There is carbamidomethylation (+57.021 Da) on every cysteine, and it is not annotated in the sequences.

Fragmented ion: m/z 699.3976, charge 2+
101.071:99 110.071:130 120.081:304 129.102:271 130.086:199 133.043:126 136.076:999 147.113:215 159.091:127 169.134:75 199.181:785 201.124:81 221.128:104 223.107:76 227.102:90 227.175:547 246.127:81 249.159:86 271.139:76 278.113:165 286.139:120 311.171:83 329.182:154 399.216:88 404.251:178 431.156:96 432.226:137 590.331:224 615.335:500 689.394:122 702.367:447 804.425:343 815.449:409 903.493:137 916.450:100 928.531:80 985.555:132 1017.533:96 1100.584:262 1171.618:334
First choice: LLAN(deam)GIISPELEK
Confidence in the match: 99%
Mods: deamidation on N4; Elemental formula: C63H108N14O21; Theoretical neutral mass: 1396.7813 Da; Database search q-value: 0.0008; Precursor neutral mass: 1396.781 Da; Order not fixed by the main ion series: P9-E12
Peak identities:
101.071 99 ?
110.071 130 ?
120.081 304 ?
129.102 271 y1-H2O+
130.086 199 y1-NH3+
133.043 126 ?
136.076 999 ?
147.113 215 y1+
159.091 127 ?
169.134 75 ?
199.181 785 a2+
201.124 81 int(IS)
221.128 104 ?
223.107 76 ?
227.102 90 int(PE)
227.175 547 b2+
246.127 81 ?
249.159 86 ?
271.139 76 ?
278.113 165 ?
286.139 120 int(N(deam)GI)
311.171 83 ?
329.182 154 ?
399.216 88 ?
404.251 178 ?
431.156 96 ?
432.226 137 ?
590.331 224 ?
615.335 500 y5+
689.394 122 ?
702.367 447 y6+
804.425 343 ?
815.449 409 y7+
903.493 137 ?
916.450 100 ?
928.531 80 y8+
985.555 132 y9+
1017.533 96 ?
1100.584 262 y10+
1171.618 334 y11+

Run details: Organism: Dreissena rostriformis bugensis. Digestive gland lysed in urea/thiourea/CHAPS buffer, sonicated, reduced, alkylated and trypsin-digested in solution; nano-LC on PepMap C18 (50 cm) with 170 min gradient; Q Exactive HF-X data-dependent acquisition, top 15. The sample: material: digestive gland. Digested with trypsin. The instrument was Q Exactive HF-X.